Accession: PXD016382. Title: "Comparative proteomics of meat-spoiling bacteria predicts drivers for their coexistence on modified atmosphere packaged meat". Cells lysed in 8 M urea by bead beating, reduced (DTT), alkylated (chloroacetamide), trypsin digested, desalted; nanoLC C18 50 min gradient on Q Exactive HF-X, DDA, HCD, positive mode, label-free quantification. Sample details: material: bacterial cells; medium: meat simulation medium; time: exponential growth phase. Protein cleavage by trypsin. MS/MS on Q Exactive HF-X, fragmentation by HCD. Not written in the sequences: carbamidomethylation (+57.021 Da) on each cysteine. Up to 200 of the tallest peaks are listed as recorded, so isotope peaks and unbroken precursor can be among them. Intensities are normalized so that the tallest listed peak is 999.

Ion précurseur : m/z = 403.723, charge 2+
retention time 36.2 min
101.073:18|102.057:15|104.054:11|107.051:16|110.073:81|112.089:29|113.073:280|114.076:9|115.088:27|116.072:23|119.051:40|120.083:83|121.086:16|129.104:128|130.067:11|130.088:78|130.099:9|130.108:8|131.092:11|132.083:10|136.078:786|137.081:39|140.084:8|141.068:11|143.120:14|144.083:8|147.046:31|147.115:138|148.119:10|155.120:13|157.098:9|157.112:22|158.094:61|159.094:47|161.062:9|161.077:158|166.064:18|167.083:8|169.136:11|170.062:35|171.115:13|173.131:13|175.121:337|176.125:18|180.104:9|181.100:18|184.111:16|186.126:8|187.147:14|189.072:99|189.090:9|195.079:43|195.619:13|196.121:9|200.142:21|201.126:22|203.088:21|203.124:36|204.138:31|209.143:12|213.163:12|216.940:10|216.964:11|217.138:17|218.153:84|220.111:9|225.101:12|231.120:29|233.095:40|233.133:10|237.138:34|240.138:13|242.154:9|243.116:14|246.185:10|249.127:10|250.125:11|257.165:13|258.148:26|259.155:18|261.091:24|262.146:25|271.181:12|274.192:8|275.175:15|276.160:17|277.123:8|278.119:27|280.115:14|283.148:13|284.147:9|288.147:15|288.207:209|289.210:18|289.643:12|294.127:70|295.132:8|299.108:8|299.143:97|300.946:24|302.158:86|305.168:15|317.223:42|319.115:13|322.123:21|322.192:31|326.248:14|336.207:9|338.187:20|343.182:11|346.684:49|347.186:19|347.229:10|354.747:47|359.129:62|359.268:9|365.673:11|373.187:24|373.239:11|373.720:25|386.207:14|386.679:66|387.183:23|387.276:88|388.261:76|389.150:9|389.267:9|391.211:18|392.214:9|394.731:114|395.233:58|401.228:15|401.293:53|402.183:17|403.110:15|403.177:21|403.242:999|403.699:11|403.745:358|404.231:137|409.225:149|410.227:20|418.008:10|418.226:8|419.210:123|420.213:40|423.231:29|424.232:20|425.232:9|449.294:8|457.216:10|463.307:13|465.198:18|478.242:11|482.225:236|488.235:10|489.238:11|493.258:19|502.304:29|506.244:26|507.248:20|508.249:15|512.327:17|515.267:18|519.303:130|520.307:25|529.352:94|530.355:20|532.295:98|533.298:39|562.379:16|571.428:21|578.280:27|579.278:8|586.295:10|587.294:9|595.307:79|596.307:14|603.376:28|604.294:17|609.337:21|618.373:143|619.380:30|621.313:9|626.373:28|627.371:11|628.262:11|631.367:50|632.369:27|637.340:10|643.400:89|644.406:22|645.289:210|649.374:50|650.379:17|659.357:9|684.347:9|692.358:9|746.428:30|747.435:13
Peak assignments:
147.115  y(1)
218.153  y(2)
317.223  y(3)
388.261  y(4)
519.303  y(5)
618.373  y(6)
189.072  b(2)
129.104  y(1)-H2O
130.088  y(1)-NH3
200.142  y(2)-H2O
201.126  y(2)-NH3
161.077  a(2)
104.054  immonium M
131.092  y(1)-NH3 iso1
148.119  y(1) iso1
389.267  y(4) iso1
520.307  y(5) iso1
619.380  y(6) iso1
Suggested sequence: GMVMAVAK (0.99)
Mods: none | Calculated monoisotopic mass: 805.4190 Da | Share of listed intensity explained: 13% | Backbone bonds with an ion: 6 of 7 | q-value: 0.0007 | Observed mass: 805.431 Da | Stretches of unproven order: G1-M2
Looks chimeric with: VHVILVK, 2+, precursor 404.28. Ions: b(2) 237.138, y(2) 246.185, b(3) 336.207, y(3) 359.268, b(4) 449.294, b(5) 562.379, y(5) 571.428